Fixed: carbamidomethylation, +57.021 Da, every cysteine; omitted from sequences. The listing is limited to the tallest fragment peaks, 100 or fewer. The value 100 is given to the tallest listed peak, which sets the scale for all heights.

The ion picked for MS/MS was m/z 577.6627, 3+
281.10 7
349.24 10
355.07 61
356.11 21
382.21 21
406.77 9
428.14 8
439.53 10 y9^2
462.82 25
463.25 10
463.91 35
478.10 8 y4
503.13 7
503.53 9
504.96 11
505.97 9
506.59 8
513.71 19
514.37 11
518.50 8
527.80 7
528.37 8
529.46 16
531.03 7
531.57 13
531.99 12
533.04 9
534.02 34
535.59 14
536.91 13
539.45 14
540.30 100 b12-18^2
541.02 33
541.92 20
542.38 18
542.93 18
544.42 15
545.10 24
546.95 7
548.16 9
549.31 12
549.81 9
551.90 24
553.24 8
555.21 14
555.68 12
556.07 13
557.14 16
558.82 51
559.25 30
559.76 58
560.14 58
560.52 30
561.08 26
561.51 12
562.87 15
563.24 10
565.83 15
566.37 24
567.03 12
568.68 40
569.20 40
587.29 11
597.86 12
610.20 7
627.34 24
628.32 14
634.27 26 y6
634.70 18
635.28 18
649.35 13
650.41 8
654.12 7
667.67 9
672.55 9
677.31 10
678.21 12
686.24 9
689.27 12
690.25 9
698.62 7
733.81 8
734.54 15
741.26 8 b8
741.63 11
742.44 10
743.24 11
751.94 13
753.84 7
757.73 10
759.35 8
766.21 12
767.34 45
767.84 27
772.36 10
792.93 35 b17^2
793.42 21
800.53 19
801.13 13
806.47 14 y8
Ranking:
  IGASEIGLLATAGVTMVK, probability 0.90
PTMs: none | Calculated monoisotopic mass: 1729.9648 Da | Mass error: +0.8 ppm | Protein: Molybdopterin biosynthesis protein CNX1 (CNX1, Q39054) | Residues: 169-186 | Taxon: Arabidopsis thaliana | Precursor neutral mass: 1729.966 Da | Stretches of unproven order: I1-L8, T11-A12, G13-V14, T15-V17

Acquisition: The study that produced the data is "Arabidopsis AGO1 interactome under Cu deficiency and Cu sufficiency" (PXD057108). Taxon: Arabidopsis thaliana. The sample: strain: Col-0; material: seedlings; time: 12 days growth; extract: Strep-Tactin affinity purification of TST-AGO1 complexes. The sample was digested using trypsin. MS/MS on Orbitrap Fusion, fragmentation by CID. The fragment scans are low resolution (about ±0.5 m/z).